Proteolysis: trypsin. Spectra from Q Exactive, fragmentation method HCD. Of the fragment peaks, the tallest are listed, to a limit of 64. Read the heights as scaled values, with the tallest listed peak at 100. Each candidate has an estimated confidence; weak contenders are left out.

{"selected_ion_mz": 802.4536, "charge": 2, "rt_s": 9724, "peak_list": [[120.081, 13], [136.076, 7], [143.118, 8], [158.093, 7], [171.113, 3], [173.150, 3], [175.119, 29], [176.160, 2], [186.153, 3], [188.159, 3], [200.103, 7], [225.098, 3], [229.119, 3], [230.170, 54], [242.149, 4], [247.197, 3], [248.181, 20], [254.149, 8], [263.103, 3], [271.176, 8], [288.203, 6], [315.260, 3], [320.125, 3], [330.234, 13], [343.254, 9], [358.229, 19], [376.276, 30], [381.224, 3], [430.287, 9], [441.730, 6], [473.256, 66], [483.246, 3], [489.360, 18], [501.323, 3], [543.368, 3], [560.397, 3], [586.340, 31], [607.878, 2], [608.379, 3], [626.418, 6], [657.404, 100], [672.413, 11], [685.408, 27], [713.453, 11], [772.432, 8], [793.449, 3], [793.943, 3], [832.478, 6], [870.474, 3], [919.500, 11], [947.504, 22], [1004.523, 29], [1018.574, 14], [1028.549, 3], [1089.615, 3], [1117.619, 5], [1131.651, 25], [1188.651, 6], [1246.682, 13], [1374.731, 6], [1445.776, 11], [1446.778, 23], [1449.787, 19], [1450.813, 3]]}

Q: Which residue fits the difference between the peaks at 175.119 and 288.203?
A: Difference 113.084, in line with leucine or isoleucine (L/I) (residue mass 113.084).

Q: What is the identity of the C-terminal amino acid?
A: Arginine, R.

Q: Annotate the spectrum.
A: y1 (175.12), y2 (288.20), y6 (657.40), y7 (772.43), y8 (919.50), y9 (1018.57), y10 (1131.65), y11 (1246.68), b1 (358.23), b2 (473.26), b3 (586.34), b4 (685.41), b5 (832.48), b6 (947.50), b7 (1004.52), b8 (1117.62), b9 (1188.65), y1-NH3 (158.09), y2-NH3 (271.18), a1 (330.23), a8 (1089.62), prec-H2O++ (793.45), prec-NH3++ (793.94), int. GI-CO (143.12), int. GI (171.11), int. AQ (200.10), int. DI (229.12), int. QI (242.15), int. FD (263.10), int. FDG (320.13), immonium F (120.08), whole tag (230.17)

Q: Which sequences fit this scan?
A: (+229.16)-QDIVFDGIAQIR - 0.99

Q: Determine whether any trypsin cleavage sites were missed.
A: Zero.

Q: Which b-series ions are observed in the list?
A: b1, b2, b3, b4, b5, b6, b7, b8 and b9.

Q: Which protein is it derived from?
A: 72 kDa type IV collagenase (MMP2, P08253), residues 471 to 482.